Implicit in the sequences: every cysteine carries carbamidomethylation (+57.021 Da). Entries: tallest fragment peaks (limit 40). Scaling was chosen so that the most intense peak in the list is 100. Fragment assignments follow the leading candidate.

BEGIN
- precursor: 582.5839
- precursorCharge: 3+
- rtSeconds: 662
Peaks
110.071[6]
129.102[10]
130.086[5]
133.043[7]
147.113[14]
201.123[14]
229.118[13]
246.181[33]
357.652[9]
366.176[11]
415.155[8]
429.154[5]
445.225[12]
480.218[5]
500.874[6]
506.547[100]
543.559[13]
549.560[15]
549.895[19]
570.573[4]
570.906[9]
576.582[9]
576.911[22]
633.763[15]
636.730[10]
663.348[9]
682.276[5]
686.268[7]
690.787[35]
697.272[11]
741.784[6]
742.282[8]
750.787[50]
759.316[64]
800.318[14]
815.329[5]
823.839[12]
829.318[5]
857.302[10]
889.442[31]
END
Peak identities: 147.113: y1 +K; 246.181: y2 +V; 663.348: y5 +CKE; 889.442: y7 +PE; 445.225: y7++; 633.763: y10++ +GCC; 690.787: y11++ +N; 759.316: y12++ +H; 506.547: y12+++; 823.839: y13++ +E; 549.560: y13+++; 229.118: b2 +VE; 366.176: b3 +H; 480.218: b4 +N; 697.272: b6 +GC; 857.302: b7 +C; 429.154: b7++; 686.268: b11++; 750.787: b12++ +E; 800.318: b13++ +V; 129.102: y1-H2O; 130.086: y1-NH3; 682.276: y11-NH3++; 815.329: y13-NH3++; 741.784: b12-H2O++; 201.123: a2; 576.582: parent-H2O+++; 576.911: parent-NH3+++; 110.071: imm H; 133.043: imm C(cam); 549.895: y13+++ isotope; 742.282: b12-H2O++ isotope
Putative peptide: VEHNGCCPECKEVK (very strong, 99%)
Modified residues: only the fixed ones
Chemical formula: C69H112N22O25S3
Cleavages seen: 10 of 13
Residues the ladder does not order: G5-C6, P8-E9, C10-K11

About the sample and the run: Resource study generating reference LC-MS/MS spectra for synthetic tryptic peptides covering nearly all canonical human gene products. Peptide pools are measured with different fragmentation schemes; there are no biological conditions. Sample conditions: run type: standard. Fragmentation | HCD. Origin: chemical peptide synthesis.